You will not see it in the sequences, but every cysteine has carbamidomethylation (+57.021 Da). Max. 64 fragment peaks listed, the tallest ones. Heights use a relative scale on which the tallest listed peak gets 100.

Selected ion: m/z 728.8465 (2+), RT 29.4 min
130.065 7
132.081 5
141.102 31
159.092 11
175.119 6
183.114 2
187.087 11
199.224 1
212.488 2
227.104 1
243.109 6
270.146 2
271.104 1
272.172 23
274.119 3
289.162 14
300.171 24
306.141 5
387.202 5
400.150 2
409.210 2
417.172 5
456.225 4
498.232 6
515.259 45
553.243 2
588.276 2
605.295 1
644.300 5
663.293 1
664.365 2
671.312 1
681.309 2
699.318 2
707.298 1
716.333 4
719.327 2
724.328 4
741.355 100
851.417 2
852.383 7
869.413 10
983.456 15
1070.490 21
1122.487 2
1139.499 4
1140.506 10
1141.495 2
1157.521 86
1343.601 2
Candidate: LWSSNQPEPENR, confident, 99%
PTMs: none
Formula: C62H93N19O22
Precursor mass error: +2.9 ppm
Share of listed intensity explained: 77%
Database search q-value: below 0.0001
Source protein: Renal dipeptidase family protein (BruAb2_0572, Q578E5)
Protein positions: 20-31
Observed mass: 1455.678 Da
Stretches of unproven order: P9-E10
Peak annotations: 741.355 (y6); 1157.521 (y10); 515.259 (y4); 300.171 (b2); 1070.490 (y9); 983.456 (y8); 289.162 (y2); 159.092 (imm. W); 869.413 (y7); 852.383 (y7-NH3); 243.109 (int. NQ); 498.232 (y4-NH3); 175.119 (y1); 644.300 (y5); 417.172 (int. SSNQ); 387.202 (b3); 716.333 (b6); 724.328 (y6-NH3); 456.225 (b4-H2O); 1139.499 (y10-H2O); 274.119 (int. WS); 1343.601 (y11); 588.276 (b5); 699.318 (b6-NH3); 663.293 (y11-H2O++); 227.104 (int. PE)

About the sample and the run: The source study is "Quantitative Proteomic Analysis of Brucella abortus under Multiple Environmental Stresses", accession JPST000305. The analysed material came from Brucella abortus. Cells were washed, sonicated in lysis buffer, then proteins were reduced, alkylated and trypsin-digested in solution. Nano-LC C18, 195 min gradient, Q Exactive HF, data-dependent top-15 HCD, label-free quantification with Proteome Discoverer/SEQUEST. Recorded for this sample: strain: 104-M; material: cells. Protease for the digest: trypsin.